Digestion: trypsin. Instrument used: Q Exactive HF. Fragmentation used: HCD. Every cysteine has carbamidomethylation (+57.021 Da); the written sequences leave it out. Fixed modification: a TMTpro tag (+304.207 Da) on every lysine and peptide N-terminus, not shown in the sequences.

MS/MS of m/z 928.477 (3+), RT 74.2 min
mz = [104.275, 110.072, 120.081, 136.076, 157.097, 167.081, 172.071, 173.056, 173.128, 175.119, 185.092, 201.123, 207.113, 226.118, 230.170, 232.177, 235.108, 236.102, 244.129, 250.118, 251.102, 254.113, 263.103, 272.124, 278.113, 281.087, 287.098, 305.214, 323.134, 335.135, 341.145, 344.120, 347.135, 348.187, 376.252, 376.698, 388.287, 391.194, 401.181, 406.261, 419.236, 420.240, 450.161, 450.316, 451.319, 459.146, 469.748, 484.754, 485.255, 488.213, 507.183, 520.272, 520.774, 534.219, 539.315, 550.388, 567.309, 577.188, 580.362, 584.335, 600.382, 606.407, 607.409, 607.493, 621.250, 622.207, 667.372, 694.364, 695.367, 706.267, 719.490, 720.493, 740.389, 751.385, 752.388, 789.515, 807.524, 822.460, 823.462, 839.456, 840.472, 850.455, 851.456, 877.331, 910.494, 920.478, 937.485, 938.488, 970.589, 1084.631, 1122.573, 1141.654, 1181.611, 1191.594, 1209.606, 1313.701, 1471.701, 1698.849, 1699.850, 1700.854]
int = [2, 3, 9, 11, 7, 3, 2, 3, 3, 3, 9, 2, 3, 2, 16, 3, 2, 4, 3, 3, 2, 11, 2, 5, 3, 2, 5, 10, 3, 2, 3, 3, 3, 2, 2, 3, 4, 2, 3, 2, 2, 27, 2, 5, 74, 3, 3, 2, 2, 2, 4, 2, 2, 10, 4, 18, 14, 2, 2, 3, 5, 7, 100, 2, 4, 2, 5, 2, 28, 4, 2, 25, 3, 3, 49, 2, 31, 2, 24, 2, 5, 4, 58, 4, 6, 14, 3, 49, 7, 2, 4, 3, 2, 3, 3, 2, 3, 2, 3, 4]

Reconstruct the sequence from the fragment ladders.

Charge 3+ and m/z 928.477 put the neutral mass of the precursor at 2782.409 Da.

y-ion series, C-terminus onward, starting at 19.018 (water plus a proton):
y1 451.319: +432.301 = K(+304.21)
y2 550.388: +99.069 = V
y3 607.409: +57.021 = G
y4 720.493: +113.084 = L/I
y5 807.524: +87.031 = S
y6 970.589: +163.065 = Y
y7 1084.631: +114.042 = N
y8 1141.654: +57.023 = G
Taking the last y ion from MH+ leaves 1641.76 = an unassigned stretch

In the b series, reading runs from the N-terminus and begins at a proton (1.007):
b1 420.240: +419.233 = D with the terminal +304.21
b2 567.309: +147.069 = F
b3 695.367: +128.058 = Q
b4 752.388: +57.021 = G
b5 851.456: +99.068 = V
b6 938.488: +87.032 = S
b8 1122.573: +184.085 = a gap, perhaps P + S
b9 1209.606: +87.033 = S
b11 1471.701: +262.095 = a gap, perhaps D + F, or M + M

b 1471.701 plus y 1141.654 differs from the neutral mass plus two protons by 171.07 = a gap, perhaps G + N

Sequence with mass gaps: DFQGVS[184.085 Da]S[262.095 Da][171.07 Da]GNYSLGVK. Leu and Ile weigh the same, so both are written L.

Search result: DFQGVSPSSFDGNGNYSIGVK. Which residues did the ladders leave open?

184.085: PS, 184.085 by calculation
262.095: FD, 262.095 by calculation
171.07: GN, 171.064 by calculation
The whole peptide comes to 2782.406 Da, against 2782.409 measured.

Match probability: 99%
Assignments:
y_1: 451.319
y_2: 550.388
y_3: 607.409
y_4: 720.493
y_5: 807.524
y_6: 970.589
y_7: 1084.631
y_8: 1141.654
b_1: 420.240
b_2: 567.309
b_3: 695.367
b_4: 752.388
b_5: 851.456
b_6: 938.488
b_8: 1122.573
b_9: 1209.606
b_11: 1471.701
y_5-H2O: 789.515
b_6-H2O: 920.478
b_9-H2O: 1191.594
a_2: 539.315
a_3: 667.372
a_5: 823.462
a_6: 910.494
a_9: 1181.611
GV internal: 157.097
SP-H2O internal: 167.081
GN internal: 172.071
DG internal: 173.056
SI-CO internal: 173.128
SP internal: 185.092
SI internal: 201.123
SF-CO internal: 207.113
GVS-H2O internal: 226.118
SF internal: 235.108
GVS internal: 244.129
NY-CO internal: 250.118
YS internal: 251.102
SPS-H2O internal: 254.113
FD internal: 263.103
SPS internal: 272.124
NY internal: 278.113
DGN internal: 287.098
GNY internal: 335.135
DGNG internal: 344.120
PSSFD internal: 534.219
immonium F: 120.081
immonium Y: 136.076
cleaved tag: 305.214